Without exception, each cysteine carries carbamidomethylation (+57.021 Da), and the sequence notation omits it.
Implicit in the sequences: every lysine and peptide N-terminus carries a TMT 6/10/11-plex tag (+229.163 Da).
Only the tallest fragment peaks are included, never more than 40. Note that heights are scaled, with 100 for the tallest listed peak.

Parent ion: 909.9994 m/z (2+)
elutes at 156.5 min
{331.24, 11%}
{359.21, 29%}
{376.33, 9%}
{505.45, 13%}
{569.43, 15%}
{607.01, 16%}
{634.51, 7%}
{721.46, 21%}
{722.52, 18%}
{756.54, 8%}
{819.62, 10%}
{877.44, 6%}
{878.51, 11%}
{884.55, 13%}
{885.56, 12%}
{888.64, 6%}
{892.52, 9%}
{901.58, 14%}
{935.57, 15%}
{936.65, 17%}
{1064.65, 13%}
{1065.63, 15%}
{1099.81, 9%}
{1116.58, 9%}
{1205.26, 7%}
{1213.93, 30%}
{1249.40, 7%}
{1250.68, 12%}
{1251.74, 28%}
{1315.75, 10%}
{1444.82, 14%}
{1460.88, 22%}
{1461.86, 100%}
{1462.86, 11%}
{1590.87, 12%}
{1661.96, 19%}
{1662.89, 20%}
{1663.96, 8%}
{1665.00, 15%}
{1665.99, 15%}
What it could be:
1. EPIWETLSEEK	near certain
Modified residues: only the fixed ones
Theoretical neutral mass: 1817.9817 Da
Error: +1.4 ppm
Matched intensity: 28%
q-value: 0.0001
Protein: Small ribosomal subunit protein uS10m (MRPS10, P82664)
Position in protein: 186-196
Precursor neutral mass: 1817.984 Da
Residues whose order the peaks leave open: P2-I3, T6-L7
Fragment assignments: {"359.21": "b1", "1460.88": "y10", "721.46": "y4", "569.43": "b3", "935.57": "y6", "505.45": "y2", "884.55": "b5", "1064.65": "y7", "1250.68": "y8", "331.24": "a1", "376.33": "y1", "634.51": "y3"}

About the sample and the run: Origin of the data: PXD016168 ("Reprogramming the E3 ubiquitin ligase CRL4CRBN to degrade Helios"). The sample originates from Homo sapiens. Sample conditions: run type: fraction series; strain: Jurkat; material: cells; health: T-cell acute lymphoblastic leukemia cell line; time: 4 hours; tmt channels: vehicle (DMSO) x3, ALV1 1 µM, ALV2 1 µM; fraction: 17. Digestion of the proteins employed trypsin. Fragmentation was carried out by CID, with Orbitrap Fusion Lumos as the instrument. Fragment tolerance: 0.5 m/z.